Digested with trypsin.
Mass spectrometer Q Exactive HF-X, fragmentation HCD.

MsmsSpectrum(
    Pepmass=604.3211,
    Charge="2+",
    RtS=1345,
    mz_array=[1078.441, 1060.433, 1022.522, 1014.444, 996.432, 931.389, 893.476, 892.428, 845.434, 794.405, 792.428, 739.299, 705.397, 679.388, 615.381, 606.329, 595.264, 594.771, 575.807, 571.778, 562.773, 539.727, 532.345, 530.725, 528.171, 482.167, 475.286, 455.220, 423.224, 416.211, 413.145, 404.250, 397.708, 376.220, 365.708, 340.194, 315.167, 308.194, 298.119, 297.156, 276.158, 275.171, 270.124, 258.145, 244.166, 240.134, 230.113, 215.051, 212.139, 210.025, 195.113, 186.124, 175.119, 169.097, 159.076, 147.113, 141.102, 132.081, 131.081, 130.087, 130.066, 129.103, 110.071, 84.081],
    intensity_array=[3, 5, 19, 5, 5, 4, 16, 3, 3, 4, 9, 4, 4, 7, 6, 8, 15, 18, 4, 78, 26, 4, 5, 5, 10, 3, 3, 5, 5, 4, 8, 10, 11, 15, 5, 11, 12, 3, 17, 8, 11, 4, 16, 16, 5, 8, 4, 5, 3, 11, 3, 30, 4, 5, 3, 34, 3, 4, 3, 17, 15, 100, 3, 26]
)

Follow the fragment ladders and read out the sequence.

Converting the precursor at m/z 604.3211 (2+) to neutral mass gives 1206.628 Da.

y ladder, read from the C-terminal end, beginning with water plus a proton (19.018):
y1 147.113: +128.095 = K
y2 275.171: +128.058 = Q
y3 376.220: +101.049 = T
y4 475.286: +99.066 = V
y5 606.329: +131.043 = M
y6 705.397: +99.068 = V
y7 792.428: +87.031 = S
y8 893.476: +101.048 = T
y9 1022.522: +129.046 = E
MH+ - last y ion: 185.11 = a gap that could be G + K

We read the b series from the N-terminus, starting from a proton (1.007):
b2 186.124: +185.117 = a gap that could be G + K
b3 315.167: +129.043 = E
b4 416.211: +101.044 = T

Result: <gap 185.117>ETSVMVTQK, incomplete where a mass is shown.

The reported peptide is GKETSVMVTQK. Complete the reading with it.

Gap 185.117 -> GK (185.116)
Its calculated mass is 1206.628 Da, and the precursor gives 1206.628.

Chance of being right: 0.99
Peak labels:
| m/z | ion |
|---|---|
| 129.10 | y1-H2O |
| 147.11 | y1 |
| 186.12 | b2 |
| 84.08 | Imm-K-NH3 |
| 1022.52 | y9 |
| 130.09 | y1-NH3 |
| 258.15 | y2-NH3 |
| 893.48 | y8 |
| 376.22 | y3 |
| 315.17 | b3 |
| 792.43 | y7 |
| 606.33 | y5 |
| 297.16 | b3-H2O |
| 169.10 | b2-NH3 |
| 705.40 | y6 |
| 416.21 | b4 |
| 275.17 | y2 |
| 575.81 | y10^2 |
| 475.29 | y4 |